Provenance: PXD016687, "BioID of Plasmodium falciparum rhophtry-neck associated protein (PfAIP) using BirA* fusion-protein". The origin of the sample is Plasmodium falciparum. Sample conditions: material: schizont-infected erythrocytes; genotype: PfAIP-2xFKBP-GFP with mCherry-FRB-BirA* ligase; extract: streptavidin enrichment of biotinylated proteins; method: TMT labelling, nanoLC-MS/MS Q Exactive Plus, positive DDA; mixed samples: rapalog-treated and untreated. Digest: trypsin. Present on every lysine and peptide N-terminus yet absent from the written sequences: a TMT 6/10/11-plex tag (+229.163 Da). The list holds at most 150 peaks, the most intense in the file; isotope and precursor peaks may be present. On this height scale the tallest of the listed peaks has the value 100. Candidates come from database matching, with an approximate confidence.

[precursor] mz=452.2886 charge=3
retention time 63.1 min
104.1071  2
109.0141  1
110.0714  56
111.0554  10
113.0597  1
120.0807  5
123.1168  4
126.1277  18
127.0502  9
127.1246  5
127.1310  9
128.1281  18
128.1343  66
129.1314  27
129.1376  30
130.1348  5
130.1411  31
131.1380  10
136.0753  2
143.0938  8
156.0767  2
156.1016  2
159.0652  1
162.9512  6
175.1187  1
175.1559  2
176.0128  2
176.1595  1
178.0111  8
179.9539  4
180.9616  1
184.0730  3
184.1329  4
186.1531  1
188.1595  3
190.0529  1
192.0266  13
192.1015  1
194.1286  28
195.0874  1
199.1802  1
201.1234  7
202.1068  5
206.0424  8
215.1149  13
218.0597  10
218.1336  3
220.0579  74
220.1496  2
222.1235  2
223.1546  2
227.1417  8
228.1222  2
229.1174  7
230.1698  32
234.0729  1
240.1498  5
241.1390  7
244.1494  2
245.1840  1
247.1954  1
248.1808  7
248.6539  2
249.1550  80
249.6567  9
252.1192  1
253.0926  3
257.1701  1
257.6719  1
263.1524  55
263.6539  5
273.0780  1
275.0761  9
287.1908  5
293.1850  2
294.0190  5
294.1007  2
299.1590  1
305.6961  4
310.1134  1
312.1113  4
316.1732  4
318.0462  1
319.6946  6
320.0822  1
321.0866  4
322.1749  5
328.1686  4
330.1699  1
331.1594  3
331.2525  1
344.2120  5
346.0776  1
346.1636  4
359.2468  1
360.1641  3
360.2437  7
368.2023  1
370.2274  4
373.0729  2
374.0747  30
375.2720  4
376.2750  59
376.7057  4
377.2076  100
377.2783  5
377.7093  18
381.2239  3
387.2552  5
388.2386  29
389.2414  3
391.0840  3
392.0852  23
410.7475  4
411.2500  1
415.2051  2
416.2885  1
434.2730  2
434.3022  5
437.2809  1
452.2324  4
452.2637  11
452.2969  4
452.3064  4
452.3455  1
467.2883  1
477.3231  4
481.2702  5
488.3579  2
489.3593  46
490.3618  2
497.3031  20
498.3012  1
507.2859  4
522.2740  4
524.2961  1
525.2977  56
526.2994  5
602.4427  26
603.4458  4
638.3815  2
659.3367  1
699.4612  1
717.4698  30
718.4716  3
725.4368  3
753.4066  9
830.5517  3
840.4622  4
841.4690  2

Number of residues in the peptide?
The peptide has 8 residues.

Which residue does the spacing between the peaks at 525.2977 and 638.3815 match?
A difference of 113.0838 is observed; it matches leucine or isoleucine (L/I), residue mass 113.0841.

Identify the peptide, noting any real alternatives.
GTHLDLLK
Conf.: 0.99
Other candidates: nothing close

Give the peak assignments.
376.2750 is y1 | 489.3593 is y2 | 245.1840 is y2^2+ | 602.4427 is y3 | 717.4698 is y4 | 830.5517 is y5 | 287.1908 is b1 | 388.2386 is b2 | 525.2977 is b3 | 263.1524 is b3^2+ | 638.3815 is b4 | 319.6946 is b4^2+ | 753.4066 is b5 | 377.2076 is b5^2+ | 359.2468 is y1-NH3 | 699.4612 is y4-H2O | 370.2274 is b2-H2O | 507.2859 is b3-H2O | 368.2023 is b5-H2O^2+ | 360.2437 is a2 | 497.3031 is a3 | 201.1234 is internal LD-CO | 229.1174 is internal LD | 110.0714 is imm H | 230.1698 is whole tag | 126.1277 is reporter | 127.1246 is reporter | 127.1310 is reporter | 128.1281 is reporter | 128.1343 is reporter | 129.1314 is reporter | 129.1376 is reporter | 130.1348 is reporter | 130.1411 is reporter | 131.1380 is reporter | 263.6539 is b3^2+ iso1 | 377.2783 is y1 iso1 | 377.7093 is b5^2+ iso1 | 389.2414 is b2 iso1 | 490.3618 is y2 iso1 | 526.2994 is b3 iso1 | 603.4458 is y3 iso1 | 718.4716 is y4 iso1

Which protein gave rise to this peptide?
Pfmdr2 protein (pfmdr2, Q25693), residues 904 to 911 (shared; other genes: 1).

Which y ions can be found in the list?
y1, y2, y3, y4 and y5.

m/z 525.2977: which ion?
At m/z 525.2977 the ion is b3, which denotes the first 3 residues (GTH), charge 1+.

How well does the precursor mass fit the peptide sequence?
The calculated value is m/z 452.2868, and the resulting error is +4.0 ppm.